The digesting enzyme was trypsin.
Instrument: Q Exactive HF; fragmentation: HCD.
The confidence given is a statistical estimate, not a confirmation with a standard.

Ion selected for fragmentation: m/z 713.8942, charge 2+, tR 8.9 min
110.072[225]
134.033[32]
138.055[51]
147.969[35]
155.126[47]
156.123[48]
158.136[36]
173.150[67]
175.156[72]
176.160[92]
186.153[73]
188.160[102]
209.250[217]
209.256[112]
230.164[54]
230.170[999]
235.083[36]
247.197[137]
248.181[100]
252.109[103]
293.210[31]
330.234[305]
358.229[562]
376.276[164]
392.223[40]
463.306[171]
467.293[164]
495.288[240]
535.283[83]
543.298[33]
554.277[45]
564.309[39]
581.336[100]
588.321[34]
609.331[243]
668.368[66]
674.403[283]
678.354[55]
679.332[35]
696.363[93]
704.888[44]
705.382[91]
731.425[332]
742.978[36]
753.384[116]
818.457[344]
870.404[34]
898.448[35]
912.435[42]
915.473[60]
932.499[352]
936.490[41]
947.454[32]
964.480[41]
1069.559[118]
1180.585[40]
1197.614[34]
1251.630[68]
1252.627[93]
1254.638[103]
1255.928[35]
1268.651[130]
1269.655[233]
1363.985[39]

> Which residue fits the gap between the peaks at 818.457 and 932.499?
With a residue mass of 114.043, asparagine (N) matches the gap of 114.042.

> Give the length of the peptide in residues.
The peptide is 9 residues long.

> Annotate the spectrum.
* 376.28 = y(1) +K(tmt)
* 463.31 = y(2) +S
* 674.40 = y(4) +PN
* 731.43 = y(5) +G
* 818.46 = y(6) +S
* 932.50 = y(7) +N
* 1069.56 = y(8) +H
* 535.28 = y(8)²⁺
* 358.23 = b(1) +(tmt)-Q
* 495.29 = b(2) +H
* 609.33 = b(3) +N
* 696.36 = b(4) +S
* 753.38 = b(5) +G
* 964.48 = b(7) +PN
* 915.47 = y(7)-NH3
* 678.35 = b(4)-H2O
* 679.33 = b(4)-NH3
* 947.45 = b(7)-NH3
* 330.23 = a(1)
* 467.29 = a(2)
* 581.34 = a(3)
* 668.37 = a(4)
* 936.49 = a(7)
* 704.89 = precursor-H2O²⁺
* 705.38 = precursor-NH3²⁺
* 252.11 = internal HN
* 110.07 = imm H
* 230.17 = cleaved tag

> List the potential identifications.
(tmt)-QHNSGPNSK(tmt) 0.99

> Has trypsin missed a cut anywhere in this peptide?
Zero.

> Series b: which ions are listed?
b1, b2, b3, b4, b5 and b7.

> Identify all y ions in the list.
y1, y2, y4, y5, y6, y7 and y8.

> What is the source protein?
Succinate--CoA ligase [ADP/GDP-forming] subunit alpha, mitochondrial (SUCLG1, P53597), residues 272 to 280.